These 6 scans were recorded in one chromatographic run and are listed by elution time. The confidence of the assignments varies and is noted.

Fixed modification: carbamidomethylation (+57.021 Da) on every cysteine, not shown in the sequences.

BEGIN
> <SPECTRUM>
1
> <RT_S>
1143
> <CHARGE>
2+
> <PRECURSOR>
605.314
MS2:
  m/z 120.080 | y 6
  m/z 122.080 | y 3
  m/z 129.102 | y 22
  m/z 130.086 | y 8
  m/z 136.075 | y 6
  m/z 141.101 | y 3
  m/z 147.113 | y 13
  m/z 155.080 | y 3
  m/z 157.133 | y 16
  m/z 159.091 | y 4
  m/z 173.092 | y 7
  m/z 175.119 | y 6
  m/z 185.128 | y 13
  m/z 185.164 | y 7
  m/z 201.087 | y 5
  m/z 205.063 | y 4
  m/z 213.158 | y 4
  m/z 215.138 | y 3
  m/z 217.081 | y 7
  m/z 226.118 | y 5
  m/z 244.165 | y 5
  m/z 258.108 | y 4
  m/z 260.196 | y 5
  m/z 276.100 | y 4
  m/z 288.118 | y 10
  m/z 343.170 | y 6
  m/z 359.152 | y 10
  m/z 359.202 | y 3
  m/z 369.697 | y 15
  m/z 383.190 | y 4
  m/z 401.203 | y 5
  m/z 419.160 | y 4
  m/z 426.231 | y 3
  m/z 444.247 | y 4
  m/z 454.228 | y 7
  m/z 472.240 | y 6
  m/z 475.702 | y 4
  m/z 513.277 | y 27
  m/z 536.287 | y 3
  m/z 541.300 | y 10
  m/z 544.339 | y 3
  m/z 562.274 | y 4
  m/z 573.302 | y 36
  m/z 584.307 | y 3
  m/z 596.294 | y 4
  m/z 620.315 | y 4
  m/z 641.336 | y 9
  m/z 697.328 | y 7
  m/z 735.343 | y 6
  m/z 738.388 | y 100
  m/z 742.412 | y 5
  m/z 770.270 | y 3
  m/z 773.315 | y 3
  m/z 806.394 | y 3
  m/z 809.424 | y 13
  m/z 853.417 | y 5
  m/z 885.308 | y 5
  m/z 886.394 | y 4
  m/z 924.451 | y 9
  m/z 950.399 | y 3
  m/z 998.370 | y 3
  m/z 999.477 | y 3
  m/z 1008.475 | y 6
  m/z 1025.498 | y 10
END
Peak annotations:
359.202 → y3
513.277 → y5
641.336 → y7
738.388 → y8
369.697 → y8^2
809.424 → y9
924.451 → y10
1025.498 → y11
185.128 → b2
401.203 → b4
472.240 → b5
1008.475 → y11-NH3
383.190 → b4-H2O
454.228 → b5-H2O
157.133 → a2
444.247 → a5
155.080 → int PG
215.138 → int LT
217.081 → int TD
226.118 → int APG
288.118 → int TDA
Top candidate: ALTDAPGAPGRPS
Confidence: 99%
Modifications: none
Calculated monoisotopic mass: 1208.6149 Da
Specificity: one end was not made by the enzyme
Stretches of unproven order: A1-L2, G7-A8, P9-G10, R11-S13

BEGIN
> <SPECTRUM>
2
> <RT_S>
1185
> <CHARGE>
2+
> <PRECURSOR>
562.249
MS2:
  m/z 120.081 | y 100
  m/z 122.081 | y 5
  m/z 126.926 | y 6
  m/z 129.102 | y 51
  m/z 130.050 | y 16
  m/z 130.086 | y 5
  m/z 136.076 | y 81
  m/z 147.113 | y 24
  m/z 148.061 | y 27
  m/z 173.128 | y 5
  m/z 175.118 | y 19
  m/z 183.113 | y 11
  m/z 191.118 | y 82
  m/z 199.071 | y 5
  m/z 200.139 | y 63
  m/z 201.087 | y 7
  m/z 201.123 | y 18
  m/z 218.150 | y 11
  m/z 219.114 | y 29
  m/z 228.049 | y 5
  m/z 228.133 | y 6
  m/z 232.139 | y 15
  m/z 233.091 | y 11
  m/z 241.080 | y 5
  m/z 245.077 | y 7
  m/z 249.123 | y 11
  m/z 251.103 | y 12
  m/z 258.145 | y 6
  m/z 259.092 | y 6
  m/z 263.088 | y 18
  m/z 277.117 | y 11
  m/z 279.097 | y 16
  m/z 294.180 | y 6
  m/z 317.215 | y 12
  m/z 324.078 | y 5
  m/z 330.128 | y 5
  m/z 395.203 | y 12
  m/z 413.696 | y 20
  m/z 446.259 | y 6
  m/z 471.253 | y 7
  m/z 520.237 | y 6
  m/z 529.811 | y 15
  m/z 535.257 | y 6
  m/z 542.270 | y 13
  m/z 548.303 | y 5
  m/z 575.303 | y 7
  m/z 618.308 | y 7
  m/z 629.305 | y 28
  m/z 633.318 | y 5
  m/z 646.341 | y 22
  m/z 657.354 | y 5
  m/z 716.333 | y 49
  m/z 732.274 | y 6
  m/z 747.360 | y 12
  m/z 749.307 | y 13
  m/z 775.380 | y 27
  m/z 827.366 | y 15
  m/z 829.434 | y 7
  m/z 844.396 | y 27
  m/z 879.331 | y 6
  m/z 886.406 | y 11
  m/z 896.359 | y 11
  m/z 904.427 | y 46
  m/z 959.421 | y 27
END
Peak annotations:
175.118 → y1
232.139 → y2
395.203 → y3
542.270 → y4
629.305 → y5
716.333 → y6
844.396 → y7
959.421 → y8
279.097 → b2
827.366 → y7-NH3
413.696 → y7-H2O^2
251.103 → a2
120.081 → F immonium
136.076 → Y immonium
Top candidate: YDQSSFYGR at M+1
Confidence: 99%
Modifications: none
Calculated monoisotopic mass: 1121.4778 Da
Stretches of unproven order: none

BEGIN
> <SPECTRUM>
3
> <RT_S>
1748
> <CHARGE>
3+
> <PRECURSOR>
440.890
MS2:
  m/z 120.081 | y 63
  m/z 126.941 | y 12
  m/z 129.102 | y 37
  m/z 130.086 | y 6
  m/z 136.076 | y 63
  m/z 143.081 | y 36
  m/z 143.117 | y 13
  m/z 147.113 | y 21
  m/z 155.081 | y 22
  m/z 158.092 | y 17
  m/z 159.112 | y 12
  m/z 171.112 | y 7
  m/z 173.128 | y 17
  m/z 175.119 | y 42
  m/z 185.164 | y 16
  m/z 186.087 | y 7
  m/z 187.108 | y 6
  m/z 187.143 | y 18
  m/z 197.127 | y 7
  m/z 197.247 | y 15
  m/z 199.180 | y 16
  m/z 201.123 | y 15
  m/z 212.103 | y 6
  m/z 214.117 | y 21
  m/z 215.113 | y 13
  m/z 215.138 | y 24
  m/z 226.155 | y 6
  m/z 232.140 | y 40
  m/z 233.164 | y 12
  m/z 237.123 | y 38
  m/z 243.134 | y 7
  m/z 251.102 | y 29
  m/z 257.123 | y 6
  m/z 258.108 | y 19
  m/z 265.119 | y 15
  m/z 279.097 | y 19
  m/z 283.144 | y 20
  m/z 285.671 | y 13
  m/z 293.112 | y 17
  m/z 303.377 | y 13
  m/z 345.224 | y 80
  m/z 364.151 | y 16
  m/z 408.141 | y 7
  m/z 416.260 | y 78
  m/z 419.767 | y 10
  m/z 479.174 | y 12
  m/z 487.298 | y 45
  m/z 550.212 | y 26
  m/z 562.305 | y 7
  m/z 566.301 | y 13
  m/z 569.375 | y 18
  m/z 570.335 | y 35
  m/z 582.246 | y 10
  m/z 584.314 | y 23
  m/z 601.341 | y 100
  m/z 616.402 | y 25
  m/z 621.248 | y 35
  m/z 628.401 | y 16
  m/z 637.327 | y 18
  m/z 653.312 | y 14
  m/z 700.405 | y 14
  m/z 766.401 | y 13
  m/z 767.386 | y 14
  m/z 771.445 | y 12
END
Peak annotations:
175.119 → y1
232.140 → y2
345.224 → y3
416.260 → y4
487.298 → y5
601.341 → y6
700.405 → y7
771.445 → y8
143.081 → b2
258.108 → b3
550.212 → b5
621.248 → b6
158.092 → y1-NH3
215.113 → y2-NH3
584.314 → y6-NH3
143.117 → int AV-CO
171.112 → int AV
186.087 → int NA
214.117 → int VN
251.102 → int DY-CO
257.123 → int NAA
265.119 → int YE-CO
279.097 → int DY
293.112 → int YE
364.151 → int YEA
408.141 → int DYE
479.174 → int ADYE
136.076 → Y immonium
Top candidate: AADYEAVNAALGR
Confidence: 50%
Other contenders: AADYEAVNAAIGR 50%
Mass alone cannot separate the I and L versions.

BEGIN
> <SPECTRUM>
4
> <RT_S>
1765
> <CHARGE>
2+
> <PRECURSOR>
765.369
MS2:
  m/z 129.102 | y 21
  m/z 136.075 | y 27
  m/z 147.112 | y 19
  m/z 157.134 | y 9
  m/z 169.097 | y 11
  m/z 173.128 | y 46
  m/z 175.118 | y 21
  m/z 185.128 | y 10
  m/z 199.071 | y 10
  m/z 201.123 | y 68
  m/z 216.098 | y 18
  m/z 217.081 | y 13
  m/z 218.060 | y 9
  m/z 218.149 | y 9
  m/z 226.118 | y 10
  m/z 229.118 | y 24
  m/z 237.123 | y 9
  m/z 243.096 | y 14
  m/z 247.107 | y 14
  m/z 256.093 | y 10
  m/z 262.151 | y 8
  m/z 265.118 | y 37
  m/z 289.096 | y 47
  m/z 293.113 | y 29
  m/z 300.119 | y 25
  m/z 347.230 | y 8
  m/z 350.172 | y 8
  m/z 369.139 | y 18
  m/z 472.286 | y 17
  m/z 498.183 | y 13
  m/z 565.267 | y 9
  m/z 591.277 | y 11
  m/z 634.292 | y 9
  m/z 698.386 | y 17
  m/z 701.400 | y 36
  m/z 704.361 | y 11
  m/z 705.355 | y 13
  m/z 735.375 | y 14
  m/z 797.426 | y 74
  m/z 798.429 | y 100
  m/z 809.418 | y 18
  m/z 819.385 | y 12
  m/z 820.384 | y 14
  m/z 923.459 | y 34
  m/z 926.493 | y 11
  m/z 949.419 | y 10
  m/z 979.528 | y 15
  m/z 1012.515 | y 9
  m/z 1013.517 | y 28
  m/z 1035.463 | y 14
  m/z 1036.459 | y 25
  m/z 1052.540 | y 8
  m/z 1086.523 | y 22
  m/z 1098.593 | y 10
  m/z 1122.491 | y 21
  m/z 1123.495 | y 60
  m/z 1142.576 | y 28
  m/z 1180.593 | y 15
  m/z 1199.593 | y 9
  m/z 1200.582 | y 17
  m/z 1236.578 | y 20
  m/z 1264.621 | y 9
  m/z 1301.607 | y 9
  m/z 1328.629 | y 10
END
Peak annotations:
147.112 → y1
218.149 → y2
809.418 → y7
923.459 → y8
1086.523 → y9
1200.582 → y10
1301.607 → y11
229.118 → b2
129.102 → y1-H2O
705.355 → y6-NH3
201.123 → a2
136.075 → Y immonium
Top candidate: DITNYNSFQQTAK
Confidence: 99%
Modifications: none
Calculated monoisotopic mass: 1528.7158 Da
Organism: Stylophora pistillata
Specificity: one end was not made by the enzyme
Stretches of unproven order: D1-I2, S7-T11

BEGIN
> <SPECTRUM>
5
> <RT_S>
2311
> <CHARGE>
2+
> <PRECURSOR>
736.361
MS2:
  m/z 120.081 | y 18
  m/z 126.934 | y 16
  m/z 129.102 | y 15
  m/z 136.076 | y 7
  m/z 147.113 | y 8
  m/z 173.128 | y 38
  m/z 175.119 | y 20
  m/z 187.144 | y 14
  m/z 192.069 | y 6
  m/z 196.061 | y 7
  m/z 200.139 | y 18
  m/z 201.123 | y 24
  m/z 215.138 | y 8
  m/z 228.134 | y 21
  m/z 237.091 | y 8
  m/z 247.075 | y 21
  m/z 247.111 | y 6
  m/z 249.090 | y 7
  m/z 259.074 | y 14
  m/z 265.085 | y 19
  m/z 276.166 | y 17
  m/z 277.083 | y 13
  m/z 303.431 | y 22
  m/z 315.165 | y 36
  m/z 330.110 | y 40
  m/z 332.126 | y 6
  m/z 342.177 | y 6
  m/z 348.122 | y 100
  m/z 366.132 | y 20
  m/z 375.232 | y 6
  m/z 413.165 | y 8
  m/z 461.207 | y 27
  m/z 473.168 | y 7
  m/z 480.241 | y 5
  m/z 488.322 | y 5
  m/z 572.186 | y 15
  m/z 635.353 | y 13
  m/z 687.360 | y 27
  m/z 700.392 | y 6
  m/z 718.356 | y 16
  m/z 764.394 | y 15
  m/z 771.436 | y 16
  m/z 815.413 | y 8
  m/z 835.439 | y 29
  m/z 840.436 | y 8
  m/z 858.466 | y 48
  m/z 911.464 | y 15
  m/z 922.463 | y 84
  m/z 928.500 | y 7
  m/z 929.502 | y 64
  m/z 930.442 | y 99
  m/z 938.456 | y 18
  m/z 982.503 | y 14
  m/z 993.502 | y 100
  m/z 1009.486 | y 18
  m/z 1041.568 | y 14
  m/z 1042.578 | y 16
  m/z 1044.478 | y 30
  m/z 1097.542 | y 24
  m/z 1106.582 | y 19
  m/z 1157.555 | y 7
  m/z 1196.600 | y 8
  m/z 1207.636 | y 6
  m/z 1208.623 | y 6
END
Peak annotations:
175.119 → y1
276.166 → y2
375.232 → y3
488.322 → y4
635.353 → y5
764.394 → y6
835.439 → y7
922.463 → y8
993.502 → y9
1106.582 → y10
1207.636 → y11
265.085 → b2
366.132 → b3
771.436 → y7-CH4SO
858.466 → y8-CH4SO
929.502 → y9-CH4SO
247.075 → b2-H2O
348.122 → b3-H2O
461.207 → b4-H2O
237.091 → a2
Top candidate: M[+31.9898]TTLASAEM[+15.9949]IVTR
Confidence: 85%
Other contenders: none of these 15%
Modifications: dioxidation on M1 and oxidation on M9
Calculated monoisotopic mass: 1470.7058 Da
Stretches of unproven order: M1-T2

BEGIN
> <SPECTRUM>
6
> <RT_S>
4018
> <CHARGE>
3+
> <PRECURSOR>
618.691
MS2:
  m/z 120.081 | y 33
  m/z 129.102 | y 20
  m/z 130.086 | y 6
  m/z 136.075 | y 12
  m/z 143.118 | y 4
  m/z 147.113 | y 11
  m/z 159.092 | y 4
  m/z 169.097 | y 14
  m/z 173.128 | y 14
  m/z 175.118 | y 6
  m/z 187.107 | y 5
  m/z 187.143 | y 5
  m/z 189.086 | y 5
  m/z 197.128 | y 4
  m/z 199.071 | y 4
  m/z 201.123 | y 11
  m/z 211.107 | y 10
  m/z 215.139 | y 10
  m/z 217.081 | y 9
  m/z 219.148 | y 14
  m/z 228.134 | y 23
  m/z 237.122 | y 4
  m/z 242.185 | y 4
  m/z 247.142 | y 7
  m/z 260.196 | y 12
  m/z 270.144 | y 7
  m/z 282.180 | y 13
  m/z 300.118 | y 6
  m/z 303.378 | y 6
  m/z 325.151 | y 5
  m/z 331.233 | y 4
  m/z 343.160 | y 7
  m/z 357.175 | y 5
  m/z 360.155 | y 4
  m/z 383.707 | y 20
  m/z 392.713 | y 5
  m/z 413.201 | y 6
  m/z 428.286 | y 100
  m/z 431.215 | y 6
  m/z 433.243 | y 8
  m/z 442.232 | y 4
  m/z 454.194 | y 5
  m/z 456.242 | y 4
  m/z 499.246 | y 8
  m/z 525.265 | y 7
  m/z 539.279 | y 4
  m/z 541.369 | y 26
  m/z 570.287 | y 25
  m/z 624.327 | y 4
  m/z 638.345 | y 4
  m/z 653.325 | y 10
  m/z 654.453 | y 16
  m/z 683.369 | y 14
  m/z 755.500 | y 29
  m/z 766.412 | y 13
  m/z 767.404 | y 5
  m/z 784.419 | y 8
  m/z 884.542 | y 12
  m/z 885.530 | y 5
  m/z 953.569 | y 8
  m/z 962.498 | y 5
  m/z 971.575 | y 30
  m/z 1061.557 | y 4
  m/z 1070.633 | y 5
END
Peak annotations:
147.113 → y1
260.196 → y2
331.233 → y3
428.286 → y4
541.369 → y5
654.453 → y6
755.500 → y7
971.575 → y9
228.134 → b2
357.175 → b3
499.246 → b5
570.287 → b6
683.369 → b7
784.419 → b8
129.102 → y1-H2O
130.086 → y1-NH3
242.185 → y2-H2O
953.569 → y9-H2O
211.107 → b2-NH3
766.412 → b8-H2O
169.097 → int PA
173.128 → int TV-CO
187.143 → int IT-CO
189.086 → int TN[+0.9840]-CO
197.128 → int IT-H2O
199.071 → int TN[+0.9840]-H2O
201.123 → int TV
215.139 → int IT
217.081 → int TN[+0.9840]
282.180 → int IPA
343.160 → int EAAA
431.215 → int TN[+0.9840]TL
Top candidate: VQEAAAITVTN[+0.9840]TLIPALK
Confidence: 90%
Modifications: deamidation on N11
Calculated monoisotopic mass: 1853.0510 Da
Organism: Stylophora pistillata
Stretches of unproven order: V1-Q2, T10-N11

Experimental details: For digestion, trypsin was used. Tandem mass spectra were obtained by HCD.